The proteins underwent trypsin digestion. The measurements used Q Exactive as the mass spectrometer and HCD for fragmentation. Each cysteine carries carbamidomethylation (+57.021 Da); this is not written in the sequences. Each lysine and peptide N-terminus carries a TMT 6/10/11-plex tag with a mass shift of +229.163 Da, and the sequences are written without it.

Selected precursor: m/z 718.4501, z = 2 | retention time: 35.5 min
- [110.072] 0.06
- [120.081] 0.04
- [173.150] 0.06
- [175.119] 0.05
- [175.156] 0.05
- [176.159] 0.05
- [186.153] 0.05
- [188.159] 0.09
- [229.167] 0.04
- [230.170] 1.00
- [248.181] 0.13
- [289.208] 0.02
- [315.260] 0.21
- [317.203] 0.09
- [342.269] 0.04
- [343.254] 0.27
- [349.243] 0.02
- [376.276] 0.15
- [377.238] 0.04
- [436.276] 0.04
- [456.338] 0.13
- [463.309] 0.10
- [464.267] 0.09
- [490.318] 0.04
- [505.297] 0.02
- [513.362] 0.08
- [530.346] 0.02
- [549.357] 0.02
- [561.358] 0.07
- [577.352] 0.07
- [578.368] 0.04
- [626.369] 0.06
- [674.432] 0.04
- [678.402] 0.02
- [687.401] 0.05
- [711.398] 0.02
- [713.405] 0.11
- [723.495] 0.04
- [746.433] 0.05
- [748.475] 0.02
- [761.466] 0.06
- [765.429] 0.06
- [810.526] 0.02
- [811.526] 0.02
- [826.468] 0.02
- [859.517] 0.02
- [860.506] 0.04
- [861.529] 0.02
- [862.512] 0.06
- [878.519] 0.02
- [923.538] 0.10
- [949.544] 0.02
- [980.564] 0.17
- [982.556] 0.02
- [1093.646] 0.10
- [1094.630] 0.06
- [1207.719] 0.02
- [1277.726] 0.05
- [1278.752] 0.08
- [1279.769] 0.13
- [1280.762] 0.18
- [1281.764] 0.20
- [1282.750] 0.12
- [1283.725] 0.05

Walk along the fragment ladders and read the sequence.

The precursor, m/z 718.4501 with charge state 2+, has neutral mass 1434.886 Da.

y series | from C-terminus | start H2O + H+ (19.018):
y1 376.276: +357.258 = K(+229.16)
y2 463.309: +87.033 = S
y3 626.369: +163.060 = Y
y4 713.405: +87.036 = S
y6 923.538: +210.133 = a gap that fits L/I + P (order open)
y7 980.564: +57.026 = G
y8 1093.646: +113.082 = L/I
From the last y ion up to MH+: 342.25 = L/I with the terminal +229.16

b ladder as read from the N-terminus, with a proton (1.007) as the base:
b1 343.254: +342.247 = L/I with the terminal +229.16
b2 456.338: +113.084 = L/I
b3 513.362: +57.024 = G
b5 723.495: +210.133 = a gap that fits L/I + P (order open)
b6 810.526: +87.031 = S
Step from the final b ion to the whole peptide (MH+ - H2O): 607.36 = residues left unassigned

Result: LLG<gap 210.133>SYSK, incomplete where a mass is shown. L stands for leucine or isoleucine, which have the same mass.

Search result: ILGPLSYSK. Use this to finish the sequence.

- PL: calculated 210.137, observed 210.133
Peptide mass: 1434.885 Da (calculated).

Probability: 99%
Identified fragments:
  376.276 y1
  463.309 y2
  626.369 y3
  713.405 y4
  923.538 y6
  980.564 y7
  1093.646 y8
  343.254 b1
  456.338 b2
  513.362 b3
  723.495 b5
  810.526 b6
  315.260 a1
  230.170 tag ion